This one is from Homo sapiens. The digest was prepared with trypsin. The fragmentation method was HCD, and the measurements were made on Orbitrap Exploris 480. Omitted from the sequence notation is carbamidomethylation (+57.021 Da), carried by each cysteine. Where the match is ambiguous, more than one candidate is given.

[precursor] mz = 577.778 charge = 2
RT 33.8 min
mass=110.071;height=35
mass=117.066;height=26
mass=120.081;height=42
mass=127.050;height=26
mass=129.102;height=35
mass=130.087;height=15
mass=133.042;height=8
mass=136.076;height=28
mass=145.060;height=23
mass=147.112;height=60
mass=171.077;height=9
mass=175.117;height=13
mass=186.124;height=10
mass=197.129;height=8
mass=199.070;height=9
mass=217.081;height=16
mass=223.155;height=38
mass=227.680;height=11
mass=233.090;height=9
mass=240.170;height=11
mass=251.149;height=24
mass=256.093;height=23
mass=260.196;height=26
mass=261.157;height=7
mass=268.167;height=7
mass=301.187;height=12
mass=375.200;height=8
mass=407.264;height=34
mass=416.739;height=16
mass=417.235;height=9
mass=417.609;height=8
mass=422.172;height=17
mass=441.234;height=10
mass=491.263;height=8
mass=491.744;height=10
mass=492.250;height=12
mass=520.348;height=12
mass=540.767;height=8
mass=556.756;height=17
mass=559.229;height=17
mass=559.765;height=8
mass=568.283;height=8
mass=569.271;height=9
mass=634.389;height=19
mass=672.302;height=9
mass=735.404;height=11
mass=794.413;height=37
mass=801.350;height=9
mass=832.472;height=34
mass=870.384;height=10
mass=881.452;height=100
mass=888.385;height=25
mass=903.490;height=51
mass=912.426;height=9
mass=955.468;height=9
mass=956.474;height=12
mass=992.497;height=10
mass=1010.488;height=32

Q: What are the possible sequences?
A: GSESCNLFLK
Estimated probability: 99%

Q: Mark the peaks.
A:
* 117.066 = a2
* 120.081 = F immonium
* 127.050 = b2-H2O
* 129.102 = y1-H2O
* 130.087 = y1-NH3
* 133.042 = C(cam) immonium
* 145.060 = b2
* 147.112 = y1
* 199.070 = internal-SE-H2O
* 217.081 = internal-SE
* 256.093 = b3-H2O
* 260.196 = y2
* 261.157 = internal-LF
* 375.200 = internal-NLF
* 407.264 = y3
* 441.234 = y7²⁺
* 520.348 = y4
* 569.271 = p-NH3²⁺
* 634.389 = y5
* 794.413 = y6
* 881.452 = y7
* 1010.488 = y8

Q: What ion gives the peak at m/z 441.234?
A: The identity of the m/z 441.234 peak is y7²⁺: the last 7 residues (SCNLFLK), charge 2+.

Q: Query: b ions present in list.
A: b2.

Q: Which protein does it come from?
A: NLR family CARD domain-containing protein 4 (NLRC4, Q9NPP4), residues 62 to 71.

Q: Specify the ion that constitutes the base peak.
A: mz=881.452; ion=y7; description=the last 7 residues (SCNLFLK), charge 1+